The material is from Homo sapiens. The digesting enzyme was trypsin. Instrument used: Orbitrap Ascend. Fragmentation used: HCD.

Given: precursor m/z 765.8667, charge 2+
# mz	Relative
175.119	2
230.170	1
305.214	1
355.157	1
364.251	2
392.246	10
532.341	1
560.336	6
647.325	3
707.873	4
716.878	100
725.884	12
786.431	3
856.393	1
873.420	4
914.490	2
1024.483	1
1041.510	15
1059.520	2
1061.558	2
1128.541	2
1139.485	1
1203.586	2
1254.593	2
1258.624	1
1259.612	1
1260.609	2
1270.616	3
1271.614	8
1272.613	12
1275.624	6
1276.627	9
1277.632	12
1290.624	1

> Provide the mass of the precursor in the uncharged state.
Using (m/z − 1.00728) × 2, the mass is 1529.719 Da.

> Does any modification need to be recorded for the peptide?
Yes. The peptide carries the following: a TMTpro tag on the N-terminus and phosphorylation on S9.

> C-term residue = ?
The residue is arginine (R).

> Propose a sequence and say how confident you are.
  (tmtpro)-SPAPEQFQS(ph)R	99%

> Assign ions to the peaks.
{"716.878": "parent-H3PO4++", "1041.510": "y9-H3PO4+", "392.246": "b1+", "560.336": "b3+", "873.420": "y7-H3PO4+", "647.325": "y5-H3PO4+", "786.431": "b5+", "175.119": "y1+", "914.490": "b6+", "364.251": "a1+", "1061.558": "b7+", "532.341": "a3+", "305.214": "intact tag", "1139.485": "y9+"}

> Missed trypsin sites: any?
None.

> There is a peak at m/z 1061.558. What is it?
The ion at m/z 1061.558 is b7+, corresponding to the first 7 residues (SPAPEQF), charge 1+.

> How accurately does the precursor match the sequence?
Theoretical m/z 765.8673; mass error -0.8 ppm.

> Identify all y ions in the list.
y1 and y9.